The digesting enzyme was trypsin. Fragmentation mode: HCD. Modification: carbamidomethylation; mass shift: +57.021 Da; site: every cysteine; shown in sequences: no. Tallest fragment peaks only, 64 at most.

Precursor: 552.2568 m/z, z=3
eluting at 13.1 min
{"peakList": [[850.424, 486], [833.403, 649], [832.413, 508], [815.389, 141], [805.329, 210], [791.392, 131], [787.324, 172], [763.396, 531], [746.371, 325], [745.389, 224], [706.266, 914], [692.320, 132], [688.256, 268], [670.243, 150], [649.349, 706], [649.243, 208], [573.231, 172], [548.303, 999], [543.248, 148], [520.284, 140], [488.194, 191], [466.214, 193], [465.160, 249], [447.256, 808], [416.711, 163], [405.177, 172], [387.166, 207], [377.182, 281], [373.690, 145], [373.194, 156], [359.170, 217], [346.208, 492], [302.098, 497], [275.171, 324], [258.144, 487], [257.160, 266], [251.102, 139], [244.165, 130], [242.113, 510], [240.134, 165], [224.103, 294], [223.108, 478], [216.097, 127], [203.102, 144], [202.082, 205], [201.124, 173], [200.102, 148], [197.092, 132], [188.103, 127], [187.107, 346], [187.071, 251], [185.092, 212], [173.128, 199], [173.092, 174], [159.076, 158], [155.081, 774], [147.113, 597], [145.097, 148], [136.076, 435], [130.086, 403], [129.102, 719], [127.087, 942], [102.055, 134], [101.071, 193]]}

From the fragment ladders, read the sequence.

In neutral form, the 3+ precursor at m/z 552.2568 has a mass of 1653.749 Da.

y series from the C-terminal end, starting value H2O + H+ (19.018):
y1 147.113: +128.095 = K
y2 275.171: +128.058 = Q
y3 346.208: +71.037 = A
y4 447.256: +101.048 = T
y5 548.303: +101.047 = T
y6 649.349: +101.046 = T
y7 763.396: +114.047 = N
y8 850.424: +87.028 = S
What is left from the last y ion to MH+: 804.33 = a stretch that the mass alone does not identify

Here is the b series, read from the N-terminus and starting from a proton (1.007):
b2 155.081: +154.074 = a mass that would fit G + P
b3 242.113: +87.032 = S
b4 405.177: +163.064 = Y
b ion 706.266: +301.089 = a mass that would fit D + W
b ion 805.329: +99.063 = V

These steps get as far as [154.074 Da]SY[301.089 Da]VSNTTTAQK, leaving the gaps open.

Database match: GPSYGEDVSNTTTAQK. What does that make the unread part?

154.074 Da is GP, whose residues add up to 154.074.
301.089 Da is GED, whose residues add up to 301.091.
The peptide's calculated mass is 1653.748 Da.

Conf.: secure
Labelled peaks:
| m/z | ion |
|---|---|
| 101.071 | imm Q |
| 102.055 | imm E |
| 127.087 | a2+ |
| 129.102 | y1-H2O+ |
| 130.086 | y1-NH3+ |
| 136.076 | imm Y |
| 145.097 | internal TA-CO |
| 147.113 | y1+ |
| 155.081 | b2+ |
| 159.076 | internal GE-CO |
| 173.092 | internal TA |
| 185.092 | internal PS |
| 187.071 | internal GE |
| 187.107 | internal VS |
| 188.103 | internal NT-CO |
| 200.102 | internal AQ |
| 202.082 | internal SN |
| 203.102 | internal TT |
| 216.097 | internal NT |
| 223.108 | internal SY-CO |
| 224.103 | b3-H2O+ |
| 242.113 | b3+ |
| 251.102 | internal SY |
| 257.160 | y2-H2O+ |
| 258.144 | y2-NH3+ |
| 275.171 | y2+ |
| 302.098 | internal GED |
| 346.208 | y3+ |
| 373.194 | y7-H2O++ |
| 373.690 | y7-NH3++ |
| 377.182 | a4+ |
| 387.166 | b4-H2O+ |
| 405.177 | b4+ |
| 416.711 | y8-H2O++ |
| 447.256 | y4+ |
| 465.160 | internal YGED |
| 548.303 | y5+ |
| 573.231 | b6-H2O+ |
| 649.243 | internal PSYGED |
| 649.349 | y6+ |
| 688.256 | b7-H2O+ |
| 706.266 | b7+ |
| 745.389 | y7-H2O+ |
| 746.371 | y7-NH3+ |
| 763.396 | y7+ |
| 787.324 | b8-H2O+ |
| 805.329 | b8+ |
| 832.413 | y8-H2O+ |
| 833.403 | y8-NH3+ |
| 850.424 | y8+ |